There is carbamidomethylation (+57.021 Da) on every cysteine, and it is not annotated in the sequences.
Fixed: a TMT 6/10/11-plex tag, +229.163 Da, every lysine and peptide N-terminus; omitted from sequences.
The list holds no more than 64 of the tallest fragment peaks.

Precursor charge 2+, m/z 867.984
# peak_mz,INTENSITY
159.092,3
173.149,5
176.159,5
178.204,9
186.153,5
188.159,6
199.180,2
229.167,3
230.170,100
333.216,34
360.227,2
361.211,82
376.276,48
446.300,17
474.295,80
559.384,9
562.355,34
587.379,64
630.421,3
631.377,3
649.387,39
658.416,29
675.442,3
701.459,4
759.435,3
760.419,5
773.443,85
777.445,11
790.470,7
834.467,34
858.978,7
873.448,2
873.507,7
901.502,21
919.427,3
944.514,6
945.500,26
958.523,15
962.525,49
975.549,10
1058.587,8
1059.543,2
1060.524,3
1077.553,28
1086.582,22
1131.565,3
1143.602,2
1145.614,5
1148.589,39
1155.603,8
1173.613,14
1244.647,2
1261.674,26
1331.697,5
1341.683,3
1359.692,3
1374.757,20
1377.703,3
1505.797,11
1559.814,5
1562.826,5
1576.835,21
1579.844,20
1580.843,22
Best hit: MLLADQGQSWK, firm, 99%
Monoisotopic mass: 1733.9540 Da; Matched intensity: 87%; Cleavages seen: 10 of 10; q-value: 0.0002; Order not fixed by the main ion series: none
Annotation: 376.28 [y1] | 562.36 [y2] | 649.39 [y3] | 777.45 [y4] | 834.47 [y5] | 962.53 [y6] | 1077.55 [y7] | 1148.59 [y8] | 1261.67 [y9] | 1374.76 [y10] | 361.21 [b1] | 474.30 [b2] | 587.38 [b3] | 658.42 [b4] | 773.44 [b5] | 901.50 [b6] | 958.52 [b7] | 1086.58 [b8] | 1173.61 [b9] | 1359.69 [b10] | 631.38 [y3-18] | 759.44 [y4-18] | 760.42 [y4-17] | 944.51 [y6-18] | 945.50 [y6-17] | 1059.54 [y7-18] | 1060.52 [y7-17] | 1131.57 [y8-17] | 1244.65 [y9-17] | 1155.60 [b9-18] | 1341.68 [b10-18] | 333.22 [a1] | 446.30 [a2] | 559.38 [a3] | 630.42 [a4] | 873.51 [a6] | 1058.59 [a8] | 1145.61 [a9] | 1331.70 [a10] | 858.98 [precursor-18(2+)] | 159.09 [imm(W)] | 230.17 [whole tag]

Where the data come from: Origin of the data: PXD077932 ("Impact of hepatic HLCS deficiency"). The sample comes from Mus musculus. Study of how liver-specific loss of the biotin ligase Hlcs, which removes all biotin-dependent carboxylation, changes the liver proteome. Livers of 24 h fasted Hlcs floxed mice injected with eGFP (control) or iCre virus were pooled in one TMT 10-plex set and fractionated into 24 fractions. Experimental condition: run type: fraction series; material: liver; genotype: Hlcs floxed; time: 24 h fasted; tmt mix: eGFP-injected control and iCre-injected Hlcs liver knockout; fraction: 24. The peptides result from digestion with trypsin. Which instrument and fragmentation? Orbitrap Fusion Lumos and HCD.